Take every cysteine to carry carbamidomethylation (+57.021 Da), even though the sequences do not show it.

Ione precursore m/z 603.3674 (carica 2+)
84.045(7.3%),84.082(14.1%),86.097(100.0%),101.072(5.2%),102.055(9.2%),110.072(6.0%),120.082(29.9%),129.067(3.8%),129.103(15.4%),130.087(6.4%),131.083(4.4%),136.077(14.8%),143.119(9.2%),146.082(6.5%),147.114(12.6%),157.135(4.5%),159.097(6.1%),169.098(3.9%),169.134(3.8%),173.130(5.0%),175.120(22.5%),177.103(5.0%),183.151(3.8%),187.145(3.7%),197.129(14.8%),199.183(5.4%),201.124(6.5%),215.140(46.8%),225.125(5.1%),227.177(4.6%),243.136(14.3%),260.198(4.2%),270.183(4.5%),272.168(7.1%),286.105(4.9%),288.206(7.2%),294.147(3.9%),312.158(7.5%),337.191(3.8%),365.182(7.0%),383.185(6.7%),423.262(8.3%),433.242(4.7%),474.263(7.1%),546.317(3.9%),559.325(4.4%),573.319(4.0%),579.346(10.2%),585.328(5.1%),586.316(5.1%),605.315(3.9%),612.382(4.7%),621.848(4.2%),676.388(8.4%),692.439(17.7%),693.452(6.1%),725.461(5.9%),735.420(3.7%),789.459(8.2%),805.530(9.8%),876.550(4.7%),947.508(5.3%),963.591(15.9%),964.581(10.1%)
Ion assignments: 147.114 y1 +K, 260.198 y2 +L, 423.262 y3 +Y, 579.346 y4 +K[Formyl], 692.439 y5 +L, 805.530 y6 +I, 876.550 y7 +A, 963.591 y8 +S, 243.136 b2 +EI, 129.103 y1-H2O, 130.087 y1-NH3, 225.125 b2-H2O, 312.158 b3-H2O, 102.055 a1, 215.140 a2, 173.130 internal IS-CO, 199.183 internal IL-CO, 201.124 internal IS, 227.177 internal IL, 270.183 internal LK[Formyl], 84.045 imm. E-H2O, 84.082 imm. K-NH3, 86.097 imm. L/I, 136.077 imm. Y
Sequence: EISAILK[Formyl]YLK
Assignment confidence: fairly confident, 90%
Competing matches: n/a
Modified residues: formylation on K7 | Protein: Carboxymethylenebutenolidase homolog (CMBL, Q96DG6) | Protein's organism: Homo sapiens

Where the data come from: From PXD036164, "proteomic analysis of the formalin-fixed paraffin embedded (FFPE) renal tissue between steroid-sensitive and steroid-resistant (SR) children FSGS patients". The sample under study is from Homo sapiens. Conditions of this sample: material: kidney biopsy, formalin-fixed paraffin-embedded; clinical group: focal segmental glomerulosclerosis (children). The proteins were cleaved with trypsin. Instrument used: Q Exactive HF. Fragmentation used: HCD.